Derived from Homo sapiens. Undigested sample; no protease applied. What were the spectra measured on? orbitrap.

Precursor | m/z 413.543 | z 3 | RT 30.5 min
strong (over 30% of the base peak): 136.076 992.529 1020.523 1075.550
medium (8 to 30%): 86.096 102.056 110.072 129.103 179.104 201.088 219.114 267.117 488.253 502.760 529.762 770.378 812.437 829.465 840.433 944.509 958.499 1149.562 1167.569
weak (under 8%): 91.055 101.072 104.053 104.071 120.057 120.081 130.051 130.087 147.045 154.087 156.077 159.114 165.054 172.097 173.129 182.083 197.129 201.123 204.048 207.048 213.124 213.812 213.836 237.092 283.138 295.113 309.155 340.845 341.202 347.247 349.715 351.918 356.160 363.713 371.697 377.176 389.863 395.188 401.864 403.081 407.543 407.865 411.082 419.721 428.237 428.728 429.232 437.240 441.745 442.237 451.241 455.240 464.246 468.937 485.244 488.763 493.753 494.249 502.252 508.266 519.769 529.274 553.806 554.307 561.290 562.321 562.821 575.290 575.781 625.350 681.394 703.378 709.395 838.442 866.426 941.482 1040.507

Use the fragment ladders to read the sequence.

A neutral mass of 1237.607 Da follows from the precursor at m/z 413.543 with charge 3+.

y fragments, read from the C-terminus, starting with one water and one proton (19.018):
y? 356.160: +337.142 = unidentified residues
y? 625.350: +269.190 = possibly L/I + R (order not shown)
y? 944.509: +319.159 = possibly R + Y (order not shown)
y? 1075.550: +131.041 = M
Difference between MH+ and the last y ion: 163.06 = Y

b-ion series, N-terminus onward, starting at 1.007 (a proton):
b2 295.113: +294.106 = possibly F + M(+15.99), or M + Y (order not shown)
b? 770.378: +475.265 = unidentified residues
b? 1020.523: +250.145 = possibly H + L/I (order not shown)
b? 1149.562: +129.039 = E
What is left from the last b ion to MH+ less water: 71.04 = A

Joining the ladders at b 770.378 and y 625.350: 156.11 = R
Joining the ladders at b 770.378 and y 356.160: 113.08 = L/I
Joining the ladders at b 1020.523 and y 356.160: 137.06 = H

Sequence with mass gaps: YM[319.159 Da]RLHEA. L is written for L/I.

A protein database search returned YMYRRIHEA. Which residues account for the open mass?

The gap of 319.159 is YR, calculated 319.164.
Total: 1237.603 Da calculated, 1237.607 Da from the precursor.

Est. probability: 99%
Labelled peaks: y3 = 356.160, y5 = 625.350, y7 = 944.509, y8 = 1075.550, b2 = 295.113, b5 = 770.378, b6(2+) = 442.237, b7 = 1020.523, b8 = 1149.562, b8(2+) = 575.290, y2-H2O = 201.088, y7-NH3(2+) = 464.246, y8-H2O(2+) = 529.274, y8-NH3(2+) = 529.762, b5-NH3(2+) = 377.176, b6-NH3 = 866.426, b7-NH3(2+) = 502.252, a2 = 267.117, a7 = 992.529, p-H2O(3+) = 407.543, p-NH3(3+) = 407.865, imm L/I = 86.096, imm E = 102.056, imm M = 104.053, imm H = 110.072, imm Y = 136.076